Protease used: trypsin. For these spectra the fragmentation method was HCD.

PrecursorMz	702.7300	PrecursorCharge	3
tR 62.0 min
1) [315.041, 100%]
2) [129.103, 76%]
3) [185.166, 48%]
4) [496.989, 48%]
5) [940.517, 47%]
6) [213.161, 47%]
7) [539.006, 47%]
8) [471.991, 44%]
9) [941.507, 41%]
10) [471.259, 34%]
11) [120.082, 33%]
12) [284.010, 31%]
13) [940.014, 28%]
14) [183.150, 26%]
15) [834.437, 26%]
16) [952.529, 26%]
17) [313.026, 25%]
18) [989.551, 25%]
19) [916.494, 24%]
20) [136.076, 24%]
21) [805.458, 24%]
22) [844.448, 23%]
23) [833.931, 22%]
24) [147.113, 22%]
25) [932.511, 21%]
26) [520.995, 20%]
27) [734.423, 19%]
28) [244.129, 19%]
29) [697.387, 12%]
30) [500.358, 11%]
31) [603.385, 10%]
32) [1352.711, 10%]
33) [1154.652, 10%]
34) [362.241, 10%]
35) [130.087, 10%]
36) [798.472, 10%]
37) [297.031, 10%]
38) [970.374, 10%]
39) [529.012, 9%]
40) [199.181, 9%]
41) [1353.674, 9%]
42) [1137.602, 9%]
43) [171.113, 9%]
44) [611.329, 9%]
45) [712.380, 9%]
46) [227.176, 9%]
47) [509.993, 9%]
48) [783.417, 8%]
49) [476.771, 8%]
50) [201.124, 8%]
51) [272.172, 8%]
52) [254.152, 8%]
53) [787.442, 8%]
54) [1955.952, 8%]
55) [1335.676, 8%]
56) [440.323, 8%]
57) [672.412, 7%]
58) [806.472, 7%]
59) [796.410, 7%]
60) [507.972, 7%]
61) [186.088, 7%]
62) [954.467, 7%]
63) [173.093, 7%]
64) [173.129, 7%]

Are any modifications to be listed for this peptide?
None.

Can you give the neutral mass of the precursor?
Applying (m/z − 1.00728) × 3 yields 2105.168 Da.

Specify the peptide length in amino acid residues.
21 residues.

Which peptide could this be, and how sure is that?
KVLVTAAAGGTGQFAMQLSKK
Assignment confidence: 0.99
Runners-up: nothing close

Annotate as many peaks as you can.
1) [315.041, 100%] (unknown)
2) [129.103, 76%] (y1-H2O)
3) [185.166, 48%] (unknown)
4) [496.989, 48%] (unknown)
5) [940.517, 47%] (y19(2+) isotope)
6) [213.161, 47%] (unknown)
7) [539.006, 47%] (unknown)
8) [471.991, 44%] (unknown)
9) [941.507, 41%] (unknown)
10) [471.259, 34%] (unknown)
11) [120.082, 33%] (Imm-F)
12) [284.010, 31%] (unknown)
13) [940.014, 28%] (y19(2+))
14) [183.150, 26%] (unknown)
15) [834.437, 26%] (y17(2+) isotope)
16) [952.529, 26%] (y8)
17) [313.026, 25%] (unknown)
18) [989.551, 25%] (y20(2+))
19) [916.494, 24%] (b19(2+))
20) [136.076, 24%] (unknown)
21) [805.458, 24%] (y7)
22) [844.448, 23%] (unknown)
23) [833.931, 22%] (y17(2+))
24) [147.113, 22%] (y1)
25) [932.511, 21%] (unknown)
26) [520.995, 20%] (unknown)
27) [734.423, 19%] (y6)
28) [244.129, 19%] (internal TAA)
29) [697.387, 12%] (unknown)
30) [500.358, 11%] (unknown)
31) [603.385, 10%] (y5)
32) [1352.711, 10%] (y13)
33) [1154.652, 10%] (b13)
34) [362.241, 10%] (y3)
35) [130.087, 10%] (y1-NH3)
36) [798.472, 10%] (unknown)
37) [297.031, 10%] (unknown)
38) [970.374, 10%] (unknown)
39) [529.012, 9%] (unknown)
40) [199.181, 9%] (unknown)
41) [1353.674, 9%] (unknown)
42) [1137.602, 9%] (y10)
43) [171.113, 9%] (unknown)
44) [611.329, 9%] (y11-NH3(2+))
45) [712.380, 9%] (y14(2+))
46) [227.176, 9%] (unknown)
47) [509.993, 9%] (unknown)
48) [783.417, 8%] (y16(2+))
49) [476.771, 8%] (y8(2+))
50) [201.124, 8%] (unknown)
51) [272.172, 8%] (unknown)
52) [254.152, 8%] (unknown)
53) [787.442, 8%] (y7-H2O)
54) [1955.952, 8%] (unknown)
55) [1335.676, 8%] (y13-NH3)
56) [440.323, 8%] (b4)
57) [672.412, 7%] (unknown)
58) [806.472, 7%] (unknown)
59) [796.410, 7%] (unknown)
60) [507.972, 7%] (unknown)
61) [186.088, 7%] (internal AGG)
62) [954.467, 7%] (unknown)
63) [173.093, 7%] (unknown)
64) [173.129, 7%] (unknown)